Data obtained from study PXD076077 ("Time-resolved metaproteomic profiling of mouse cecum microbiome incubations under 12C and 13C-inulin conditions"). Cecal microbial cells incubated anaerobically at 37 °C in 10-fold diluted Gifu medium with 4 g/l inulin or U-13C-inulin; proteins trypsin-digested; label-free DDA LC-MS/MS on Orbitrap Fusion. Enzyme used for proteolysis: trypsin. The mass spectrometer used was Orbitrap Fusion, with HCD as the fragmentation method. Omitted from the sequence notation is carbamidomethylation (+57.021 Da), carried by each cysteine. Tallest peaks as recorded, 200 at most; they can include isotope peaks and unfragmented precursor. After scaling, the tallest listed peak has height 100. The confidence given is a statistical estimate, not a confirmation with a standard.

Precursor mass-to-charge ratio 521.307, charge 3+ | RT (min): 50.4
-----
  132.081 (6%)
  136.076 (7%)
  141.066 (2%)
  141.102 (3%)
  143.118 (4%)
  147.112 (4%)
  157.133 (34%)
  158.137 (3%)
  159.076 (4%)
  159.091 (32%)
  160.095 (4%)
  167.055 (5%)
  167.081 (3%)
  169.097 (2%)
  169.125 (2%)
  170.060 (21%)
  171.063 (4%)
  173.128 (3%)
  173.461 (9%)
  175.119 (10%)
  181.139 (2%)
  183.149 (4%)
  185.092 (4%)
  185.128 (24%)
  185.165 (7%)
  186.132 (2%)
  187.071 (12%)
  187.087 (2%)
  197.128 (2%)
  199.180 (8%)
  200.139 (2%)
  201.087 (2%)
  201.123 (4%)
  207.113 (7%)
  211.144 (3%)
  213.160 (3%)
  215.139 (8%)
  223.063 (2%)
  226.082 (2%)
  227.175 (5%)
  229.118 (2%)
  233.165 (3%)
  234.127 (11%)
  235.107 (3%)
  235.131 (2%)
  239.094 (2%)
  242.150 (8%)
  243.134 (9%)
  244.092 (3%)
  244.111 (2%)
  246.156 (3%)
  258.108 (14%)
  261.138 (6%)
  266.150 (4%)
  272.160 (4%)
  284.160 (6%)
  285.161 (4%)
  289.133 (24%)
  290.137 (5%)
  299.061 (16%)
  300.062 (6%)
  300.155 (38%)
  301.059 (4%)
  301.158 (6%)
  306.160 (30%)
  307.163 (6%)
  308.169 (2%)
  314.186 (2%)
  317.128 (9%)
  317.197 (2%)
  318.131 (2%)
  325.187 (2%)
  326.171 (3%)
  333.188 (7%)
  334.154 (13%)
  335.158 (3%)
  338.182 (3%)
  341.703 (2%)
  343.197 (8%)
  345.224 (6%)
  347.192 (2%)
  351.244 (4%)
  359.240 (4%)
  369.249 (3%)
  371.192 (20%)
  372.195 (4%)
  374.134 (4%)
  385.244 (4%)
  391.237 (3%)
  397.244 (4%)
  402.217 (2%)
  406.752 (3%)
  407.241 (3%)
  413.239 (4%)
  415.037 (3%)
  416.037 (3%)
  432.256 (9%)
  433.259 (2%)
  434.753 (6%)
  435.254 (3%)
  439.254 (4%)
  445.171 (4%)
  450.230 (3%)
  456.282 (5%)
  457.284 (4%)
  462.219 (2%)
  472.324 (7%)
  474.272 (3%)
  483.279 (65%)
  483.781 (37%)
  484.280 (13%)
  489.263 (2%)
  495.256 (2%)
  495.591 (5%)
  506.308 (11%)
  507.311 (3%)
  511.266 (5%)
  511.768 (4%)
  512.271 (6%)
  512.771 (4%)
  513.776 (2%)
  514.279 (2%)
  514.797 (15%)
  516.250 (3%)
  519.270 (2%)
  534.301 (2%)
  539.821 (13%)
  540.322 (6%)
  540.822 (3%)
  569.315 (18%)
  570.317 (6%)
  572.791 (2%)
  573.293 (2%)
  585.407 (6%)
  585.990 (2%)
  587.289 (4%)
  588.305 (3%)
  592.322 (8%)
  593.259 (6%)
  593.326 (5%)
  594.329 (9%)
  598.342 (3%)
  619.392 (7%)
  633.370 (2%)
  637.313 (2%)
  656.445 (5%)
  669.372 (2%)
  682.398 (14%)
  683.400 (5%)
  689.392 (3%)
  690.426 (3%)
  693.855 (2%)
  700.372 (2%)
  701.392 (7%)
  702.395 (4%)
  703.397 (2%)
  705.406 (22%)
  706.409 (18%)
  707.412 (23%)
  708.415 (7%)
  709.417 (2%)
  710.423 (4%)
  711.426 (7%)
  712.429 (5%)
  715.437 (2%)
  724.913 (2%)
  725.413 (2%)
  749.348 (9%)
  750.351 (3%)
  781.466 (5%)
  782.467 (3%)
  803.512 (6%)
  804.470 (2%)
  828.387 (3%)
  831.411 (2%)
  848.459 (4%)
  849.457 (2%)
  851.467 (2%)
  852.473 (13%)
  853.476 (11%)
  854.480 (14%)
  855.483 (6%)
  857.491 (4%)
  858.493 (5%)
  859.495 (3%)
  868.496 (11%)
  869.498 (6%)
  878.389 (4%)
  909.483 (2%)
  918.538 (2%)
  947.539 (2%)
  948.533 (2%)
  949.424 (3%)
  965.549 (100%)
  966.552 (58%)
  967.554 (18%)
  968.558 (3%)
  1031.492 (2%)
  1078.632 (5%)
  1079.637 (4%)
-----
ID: IAGELLPSVIHVSAR 99%
Mods: none
Molecular formula: C70H120N20O20
Cleavages seen: 14 of 14
Stretches of unproven order: none
Peaks accounted for: y1 +R at 175.119; y2 +A at 246.156; y3 +S at 333.188; y4 +V at 432.256; y5 +H at 569.315; y6 +I at 682.398; y6++ at 341.703; y7 +V at 781.466; y7++ at 391.237; y8 +S at 868.496; y8++ at 434.753; y9 +P at 965.549; y9++ at 483.279; y10 +L at 1078.632; y10++ at 539.821; y13++ +GEL at 689.392; y14++ +A at 724.913; b2 +IA at 185.128; b3 +G at 242.150; b4 +E at 371.192; y8-NH3 at 851.467; y9-H2O at 947.539; y9-NH3 at 948.533; y9-H2O++ at 474.272; a2 at 157.133; a4 at 343.197; int(AGE) at 258.108; int(PSV-H2O) at 266.150; int(PSV) at 284.160; int(GEL) at 300.155; int(LPSV) at 397.244; int(GELL) at 413.239; int(PSVIH) at 534.301; int(PSVIHV) at 633.370; a2 M+1 at 158.137; b2 M+1 at 186.132; int(GEL) M+1 at 301.158; b4 M+1 at 372.195; y4 M+1 at 433.259; y8++ M+1 at 435.254; y9++ M+1 at 483.781; y9++ M+2 at 484.280; y10++ M+1 at 540.322; y10++ M+2 at 540.822; y5 M+1 at 570.317; y6 M+1 at 683.400; y14++ M+1 at 725.413; y7 M+1 at 782.467; y8 M+1 at 869.498; y9 M+1 at 966.552; y9 M+2 at 967.554; y9 M+3 at 968.558; y10 M+1 at 1079.637